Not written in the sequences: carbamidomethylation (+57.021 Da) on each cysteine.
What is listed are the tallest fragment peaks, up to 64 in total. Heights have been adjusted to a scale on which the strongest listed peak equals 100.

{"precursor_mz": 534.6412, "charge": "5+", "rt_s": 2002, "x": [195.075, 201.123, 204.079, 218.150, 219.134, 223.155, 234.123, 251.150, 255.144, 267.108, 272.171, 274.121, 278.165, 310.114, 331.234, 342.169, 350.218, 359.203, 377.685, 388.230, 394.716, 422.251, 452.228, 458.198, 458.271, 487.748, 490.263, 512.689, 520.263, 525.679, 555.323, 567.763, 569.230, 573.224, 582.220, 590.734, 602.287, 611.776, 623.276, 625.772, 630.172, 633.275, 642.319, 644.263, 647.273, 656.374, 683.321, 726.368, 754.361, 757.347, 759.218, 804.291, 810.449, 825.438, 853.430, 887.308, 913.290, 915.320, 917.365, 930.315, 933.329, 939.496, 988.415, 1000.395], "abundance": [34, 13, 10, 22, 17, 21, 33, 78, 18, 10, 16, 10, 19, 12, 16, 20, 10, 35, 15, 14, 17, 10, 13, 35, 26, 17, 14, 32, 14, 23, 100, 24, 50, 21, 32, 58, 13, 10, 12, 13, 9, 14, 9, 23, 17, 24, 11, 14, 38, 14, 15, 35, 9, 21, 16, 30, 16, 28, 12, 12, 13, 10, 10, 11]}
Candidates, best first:
  IHK[Carbamyl]ECCHGDLLECADDRADLAK, probability 40%
Observed mass: 2668.170 Da
Peaks accounted for:
y2	218.150
y3	331.234
y7++	394.716
y8++	452.228
y9++	487.748
y10++	567.763
b2	251.150
b3	422.251
b9++	590.734
b10++	647.273
y2-NH3	201.123
y6-NH3	656.374
y11-H2O++	623.276
b9-NH3++	582.220
a2	223.155
int HGD	310.114
int ADDR	458.198

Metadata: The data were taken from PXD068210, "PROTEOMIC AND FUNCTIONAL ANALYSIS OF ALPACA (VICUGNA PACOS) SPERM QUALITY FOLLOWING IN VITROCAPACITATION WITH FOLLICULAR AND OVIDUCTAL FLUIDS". Sample species: Vicugna pacos. Sample details: material: follicular fluid; time: preovulatory (7-9 mm follicles). Proteins were subjected to digestion with trypsin. Spectra were acquired by HCD fragmentation; the instrument was Q Exactive.